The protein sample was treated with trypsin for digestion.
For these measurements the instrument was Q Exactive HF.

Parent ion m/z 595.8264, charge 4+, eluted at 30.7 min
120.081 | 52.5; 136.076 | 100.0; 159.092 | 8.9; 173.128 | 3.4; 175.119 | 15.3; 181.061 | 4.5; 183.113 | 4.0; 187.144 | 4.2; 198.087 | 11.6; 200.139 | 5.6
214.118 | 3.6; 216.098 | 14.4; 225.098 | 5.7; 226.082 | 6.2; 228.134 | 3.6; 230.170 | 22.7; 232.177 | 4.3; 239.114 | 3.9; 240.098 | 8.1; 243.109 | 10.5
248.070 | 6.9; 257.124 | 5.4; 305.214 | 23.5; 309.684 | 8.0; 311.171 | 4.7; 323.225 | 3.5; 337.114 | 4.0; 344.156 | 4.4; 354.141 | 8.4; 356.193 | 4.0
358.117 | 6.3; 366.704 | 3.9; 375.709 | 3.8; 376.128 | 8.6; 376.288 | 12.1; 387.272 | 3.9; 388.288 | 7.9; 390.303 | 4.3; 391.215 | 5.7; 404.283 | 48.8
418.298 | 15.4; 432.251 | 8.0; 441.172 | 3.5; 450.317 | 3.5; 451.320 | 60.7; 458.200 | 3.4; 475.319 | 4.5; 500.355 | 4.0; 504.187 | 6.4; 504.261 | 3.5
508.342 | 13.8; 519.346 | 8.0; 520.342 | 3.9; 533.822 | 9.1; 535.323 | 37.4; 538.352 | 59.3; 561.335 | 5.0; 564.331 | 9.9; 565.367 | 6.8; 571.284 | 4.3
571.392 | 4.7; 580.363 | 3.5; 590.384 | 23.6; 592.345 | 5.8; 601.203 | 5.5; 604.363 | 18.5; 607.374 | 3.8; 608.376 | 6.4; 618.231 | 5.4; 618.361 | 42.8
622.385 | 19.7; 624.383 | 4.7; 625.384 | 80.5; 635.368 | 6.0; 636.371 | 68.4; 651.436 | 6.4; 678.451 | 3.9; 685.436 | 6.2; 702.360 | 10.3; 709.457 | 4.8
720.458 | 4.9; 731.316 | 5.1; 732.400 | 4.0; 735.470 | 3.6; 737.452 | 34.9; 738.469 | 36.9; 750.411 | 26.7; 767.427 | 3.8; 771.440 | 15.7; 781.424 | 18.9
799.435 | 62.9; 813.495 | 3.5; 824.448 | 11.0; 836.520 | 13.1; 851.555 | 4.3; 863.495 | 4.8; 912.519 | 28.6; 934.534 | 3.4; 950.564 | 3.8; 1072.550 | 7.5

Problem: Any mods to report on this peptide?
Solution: Yes - a TMTpro tag on the N-terminus, carbamidomethylation on C6 and a TMTpro tag on K15.

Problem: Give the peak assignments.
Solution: 451.32 -> y1 +K[+304.2071], 538.35 -> y2 +S, 625.38 -> y3 +S, 738.47 -> y4 +L, 851.56 -> y5 +I, 404.28 -> b1 +[+304.2071]-V, 535.32 -> b2 +M, 636.37 -> b3 +T, 799.44 -> b4 +Y, 912.52 -> b5 +I, 1072.55 -> b6 +C[+57.0215], 520.34 -> y2-H2O, 607.37 -> y3-H2O, 720.46 -> y4-H2O, 618.36 -> b3-H2O, 781.42 -> b4-H2O, 376.29 -> a1, 608.38 -> a3, 771.44 -> a4, 198.09 -> int(SQ-H2O), 200.14 -> int(NI-CO), 216.10 -> int(SQ), 228.13 -> int(NI), 243.11 -> int(QN), 248.07 -> int(C[+57.0215]S), 257.12 -> int(QQ), 344.16 -> int(SQQ), 356.19 -> int(QNI), 358.12 -> int(C[+57.0215]SQ-H2O), 376.13 -> int(C[+57.0215]SQ), 458.20 -> int(SQQN), 504.19 -> int(C[+57.0215]SQQ), 136.08 -> Y immonium, 305.21 -> intact tag

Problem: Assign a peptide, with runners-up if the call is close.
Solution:
1. [+304.2071]-VMTYIC[+57.0215]SQQNILSSK[+304.2071] (confidence 99%)
Probably mixed in: [+304.2071]-LGEYGFQNAILVR (3+, m/z 595.34): 175.12 -> y1, 387.27 -> y3, 475.32 -> b2, 500.36 -> y4, 571.39 -> y5, 604.36 -> b3, 685.44 -> y6, 767.43 -> b4, 813.50 -> y7, 824.45 -> b5